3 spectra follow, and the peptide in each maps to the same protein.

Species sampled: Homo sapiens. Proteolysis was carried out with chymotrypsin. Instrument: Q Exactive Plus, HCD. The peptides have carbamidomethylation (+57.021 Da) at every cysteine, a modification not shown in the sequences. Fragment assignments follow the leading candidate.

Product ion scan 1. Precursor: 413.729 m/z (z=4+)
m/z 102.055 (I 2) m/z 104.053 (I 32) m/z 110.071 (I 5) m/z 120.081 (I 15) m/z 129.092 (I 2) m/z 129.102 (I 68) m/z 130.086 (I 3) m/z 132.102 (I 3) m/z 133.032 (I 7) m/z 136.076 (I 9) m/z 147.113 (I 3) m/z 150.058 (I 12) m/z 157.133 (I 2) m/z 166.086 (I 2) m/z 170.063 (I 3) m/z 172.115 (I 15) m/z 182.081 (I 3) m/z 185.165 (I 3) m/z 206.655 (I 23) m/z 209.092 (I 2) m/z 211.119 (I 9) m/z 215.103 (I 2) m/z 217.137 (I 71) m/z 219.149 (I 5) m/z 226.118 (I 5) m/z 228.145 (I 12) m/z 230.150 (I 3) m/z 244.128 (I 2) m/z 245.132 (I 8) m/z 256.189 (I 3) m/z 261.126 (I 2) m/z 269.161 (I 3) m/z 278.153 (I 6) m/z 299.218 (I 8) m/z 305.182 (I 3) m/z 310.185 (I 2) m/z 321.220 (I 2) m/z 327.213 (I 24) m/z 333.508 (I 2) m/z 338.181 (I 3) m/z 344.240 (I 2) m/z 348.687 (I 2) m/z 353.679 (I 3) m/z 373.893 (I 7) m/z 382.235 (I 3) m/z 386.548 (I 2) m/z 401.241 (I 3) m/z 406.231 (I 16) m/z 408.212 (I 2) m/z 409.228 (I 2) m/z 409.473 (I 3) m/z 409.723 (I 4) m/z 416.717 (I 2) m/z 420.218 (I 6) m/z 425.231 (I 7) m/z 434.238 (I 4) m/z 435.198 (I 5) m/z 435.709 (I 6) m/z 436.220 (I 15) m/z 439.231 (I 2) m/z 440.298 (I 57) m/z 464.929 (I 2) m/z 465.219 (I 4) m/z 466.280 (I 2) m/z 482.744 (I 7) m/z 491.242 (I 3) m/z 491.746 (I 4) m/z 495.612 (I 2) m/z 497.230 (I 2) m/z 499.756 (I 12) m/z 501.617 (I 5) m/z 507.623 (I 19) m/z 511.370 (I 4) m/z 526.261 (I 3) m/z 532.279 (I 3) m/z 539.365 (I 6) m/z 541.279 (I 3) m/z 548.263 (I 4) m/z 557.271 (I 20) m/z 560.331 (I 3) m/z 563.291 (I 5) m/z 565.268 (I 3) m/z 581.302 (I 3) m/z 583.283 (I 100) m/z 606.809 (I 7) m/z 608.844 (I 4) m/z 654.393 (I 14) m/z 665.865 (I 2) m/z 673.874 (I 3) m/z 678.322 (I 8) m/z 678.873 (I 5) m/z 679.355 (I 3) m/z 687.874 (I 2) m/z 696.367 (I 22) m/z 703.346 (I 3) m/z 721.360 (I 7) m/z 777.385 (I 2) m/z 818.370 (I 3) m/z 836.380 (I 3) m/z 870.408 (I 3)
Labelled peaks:
y1 +M	150.058
y2 +K	278.153
y4 +GT	436.220
y7 +YRD	870.408
y7 2+	435.709
y8 2+ +K	499.756
y8 3+	333.508
y9 2+ +D	557.271
y10 2+ +V	606.809
b2 +AR	228.145
b3 +V	327.213
b4 +I	440.298
b5 +V	539.365
b6 +D	654.393
b10 2+	608.844
b10 3+	406.231
b12 2+ +GT	687.874
b13 3+ +K	501.617
y2-NH3	261.126
y8-NH3 2+	491.242
y9-H2O 2+	548.263
b2-NH3	211.119
b3-NH3	310.185
b12-H2O 2+	678.873
b12-NH3 2+	679.355
a3	299.218
a5	511.370
parent-H2O 4+	409.228
parent-NH3 4+	409.473
internal-YRD	435.198
internal-DKYR	563.291
immonium M	104.053
immonium Y	136.076
parent-NH3 4+ isotope	409.723
y8-NH3 2+ isotope	491.746
Peptide candidates: {"ARVIVDKYRDGTKM": "almost certain"}

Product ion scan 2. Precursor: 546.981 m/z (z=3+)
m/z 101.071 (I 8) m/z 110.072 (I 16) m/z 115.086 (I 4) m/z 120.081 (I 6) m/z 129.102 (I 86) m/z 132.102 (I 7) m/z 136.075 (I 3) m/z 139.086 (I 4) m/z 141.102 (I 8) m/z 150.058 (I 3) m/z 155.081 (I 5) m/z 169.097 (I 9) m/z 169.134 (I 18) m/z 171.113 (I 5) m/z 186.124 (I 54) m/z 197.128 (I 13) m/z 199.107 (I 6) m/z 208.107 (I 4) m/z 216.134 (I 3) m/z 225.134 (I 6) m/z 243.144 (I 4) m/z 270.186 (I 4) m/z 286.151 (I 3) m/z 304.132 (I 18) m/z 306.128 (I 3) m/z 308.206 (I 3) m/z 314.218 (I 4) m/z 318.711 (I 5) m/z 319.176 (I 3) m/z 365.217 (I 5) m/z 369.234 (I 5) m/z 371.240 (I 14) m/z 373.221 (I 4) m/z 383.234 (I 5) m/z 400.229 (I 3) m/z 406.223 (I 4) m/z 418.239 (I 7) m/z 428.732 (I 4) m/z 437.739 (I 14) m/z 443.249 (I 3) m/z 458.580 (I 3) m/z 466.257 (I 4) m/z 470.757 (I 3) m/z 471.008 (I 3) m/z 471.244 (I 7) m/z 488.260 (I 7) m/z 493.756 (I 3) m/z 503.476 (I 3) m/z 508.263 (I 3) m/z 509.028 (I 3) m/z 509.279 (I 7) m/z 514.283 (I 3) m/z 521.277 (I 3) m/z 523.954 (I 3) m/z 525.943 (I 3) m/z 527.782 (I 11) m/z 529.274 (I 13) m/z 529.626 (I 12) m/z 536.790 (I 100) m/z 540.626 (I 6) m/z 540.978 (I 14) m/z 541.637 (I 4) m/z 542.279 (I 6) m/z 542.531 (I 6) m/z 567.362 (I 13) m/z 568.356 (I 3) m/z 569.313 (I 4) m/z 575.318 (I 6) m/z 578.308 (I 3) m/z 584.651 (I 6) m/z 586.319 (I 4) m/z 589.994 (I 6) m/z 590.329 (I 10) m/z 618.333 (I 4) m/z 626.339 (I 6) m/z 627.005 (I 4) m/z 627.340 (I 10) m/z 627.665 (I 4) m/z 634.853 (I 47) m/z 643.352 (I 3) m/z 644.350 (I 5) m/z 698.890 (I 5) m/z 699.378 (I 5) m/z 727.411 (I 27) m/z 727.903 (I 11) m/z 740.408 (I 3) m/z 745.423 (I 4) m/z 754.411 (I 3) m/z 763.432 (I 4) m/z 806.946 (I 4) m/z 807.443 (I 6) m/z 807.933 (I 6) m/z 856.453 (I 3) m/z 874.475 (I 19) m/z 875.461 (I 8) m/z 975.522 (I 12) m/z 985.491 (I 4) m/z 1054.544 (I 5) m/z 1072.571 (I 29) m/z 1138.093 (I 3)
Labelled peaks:
y1 +L	132.102
y8	745.423
y8 2+	373.221
y9 +Q(+0.98)	874.475
y9 2+	437.739
y10 +T	975.522
y10 2+	488.260
y11 +P	1072.571
y11 2+	536.790
y12 2+ +V	586.319
y13 2+ +P	634.853
y14 2+ +K	698.890
y15 2+ +G	727.411
b2 +GK	186.124
b3 +G	243.144
b4 +K	371.240
b6 +PV	567.362
b8 2+ +PT	383.234
b16 2+	754.411
y9-H2O	856.453
y9-H2O 2+	428.732
y11-H2O 2+	527.782
y13-NH3 2+	626.339
b2-NH3	169.097
b3-H2O	225.134
parent-H2O 3+	540.978
internal-PV-CO	169.134
internal-PT-CO	171.113
internal-PV	197.128
internal-PT	199.107
internal-KGK	314.218
Peptide candidates: {"GKGKPVPTQ(+0.98)GSRKGGAL": "almost certain"}

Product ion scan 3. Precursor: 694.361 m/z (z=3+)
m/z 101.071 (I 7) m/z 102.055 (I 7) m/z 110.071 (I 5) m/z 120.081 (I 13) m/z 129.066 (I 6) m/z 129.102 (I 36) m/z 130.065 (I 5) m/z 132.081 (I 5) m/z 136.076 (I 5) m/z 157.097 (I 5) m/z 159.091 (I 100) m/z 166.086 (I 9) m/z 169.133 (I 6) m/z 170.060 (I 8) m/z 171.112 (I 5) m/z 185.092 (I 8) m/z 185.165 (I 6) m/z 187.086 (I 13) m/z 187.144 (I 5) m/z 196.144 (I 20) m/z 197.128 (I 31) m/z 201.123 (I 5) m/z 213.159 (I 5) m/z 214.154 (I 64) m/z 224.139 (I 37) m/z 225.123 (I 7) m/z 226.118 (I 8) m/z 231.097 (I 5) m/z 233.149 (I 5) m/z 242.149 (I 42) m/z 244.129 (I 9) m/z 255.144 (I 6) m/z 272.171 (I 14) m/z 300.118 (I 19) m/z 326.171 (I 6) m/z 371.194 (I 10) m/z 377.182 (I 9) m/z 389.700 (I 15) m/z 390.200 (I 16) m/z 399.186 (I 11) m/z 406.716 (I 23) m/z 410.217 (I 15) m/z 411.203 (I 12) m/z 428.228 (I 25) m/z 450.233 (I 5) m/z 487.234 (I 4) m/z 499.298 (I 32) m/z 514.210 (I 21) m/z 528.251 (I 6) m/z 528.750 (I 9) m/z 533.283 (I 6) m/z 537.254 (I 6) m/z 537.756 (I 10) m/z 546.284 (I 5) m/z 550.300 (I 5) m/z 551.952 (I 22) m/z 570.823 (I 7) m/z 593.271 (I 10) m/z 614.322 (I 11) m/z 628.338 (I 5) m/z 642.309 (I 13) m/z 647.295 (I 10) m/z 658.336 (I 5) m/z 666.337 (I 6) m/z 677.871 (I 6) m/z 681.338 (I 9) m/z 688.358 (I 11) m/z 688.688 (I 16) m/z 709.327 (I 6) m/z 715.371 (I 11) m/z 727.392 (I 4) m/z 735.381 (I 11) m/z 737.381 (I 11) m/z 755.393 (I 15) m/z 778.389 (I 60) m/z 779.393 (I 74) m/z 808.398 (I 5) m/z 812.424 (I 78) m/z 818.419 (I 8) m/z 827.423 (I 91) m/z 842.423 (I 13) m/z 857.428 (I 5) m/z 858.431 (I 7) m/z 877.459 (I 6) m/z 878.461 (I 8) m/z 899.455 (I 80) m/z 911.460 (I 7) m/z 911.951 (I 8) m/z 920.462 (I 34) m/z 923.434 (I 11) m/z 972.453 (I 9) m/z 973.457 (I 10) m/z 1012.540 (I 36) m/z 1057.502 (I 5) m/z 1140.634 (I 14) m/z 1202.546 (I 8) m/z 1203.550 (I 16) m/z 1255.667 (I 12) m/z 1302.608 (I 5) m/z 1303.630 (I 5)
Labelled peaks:
y2 +PR	272.171
y4 +NL	499.298
y5 +D	614.322
y6 +T	715.371
y7 +P	812.424
y7 2+	406.716
y8 +S	899.455
y8 2+	450.233
y9 +L	1012.540
y10 +K	1140.634
y10 2+	570.823
y11 +D	1255.667
y11 2+	628.338
y12 2+ +V	677.871
y13 2+ +D	735.381
y15 2+ +PS	827.423
y15 3+	551.952
y16 2+ +W	920.462
b2 +QL	242.149
b3 +W	428.228
y2-NH3	255.144
y15-H2O 2+	818.419
y16-H2O 2+	911.460
y16-NH3 2+	911.951
b2-H2O	224.139
b2-NH3	225.123
b3-H2O	410.217
b3-NH3	411.203
b6-H2O	709.327
b7-H2O	808.398
a1	101.071
a2	214.154
parent-H2O 3+	688.358
parent-NH3 3+	688.688
internal-PS-CO	157.097
internal-PS	185.092
internal-LS	201.123
internal-DK	244.129
internal-PSD	300.118
internal-PSDV	399.186
internal-PSDVD	514.210
internal-PSDVDK	642.309
immonium W	159.091
Peptide candidates: {"QLWPSDVDKLSPTDNLPR": "almost certain"}

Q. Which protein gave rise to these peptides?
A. 2',3'-cyclic-nucleotide 3'-phosphodiesterase (CNP, P09543).

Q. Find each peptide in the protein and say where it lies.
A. ARVIVDKYRDGTKM (67-80), QLWPSDVDKLSPTDNLPR (308-325), GKGKPVPTQGSRKGGAL (399-415).

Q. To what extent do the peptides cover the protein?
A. 12%, that is 49 of 421 residues.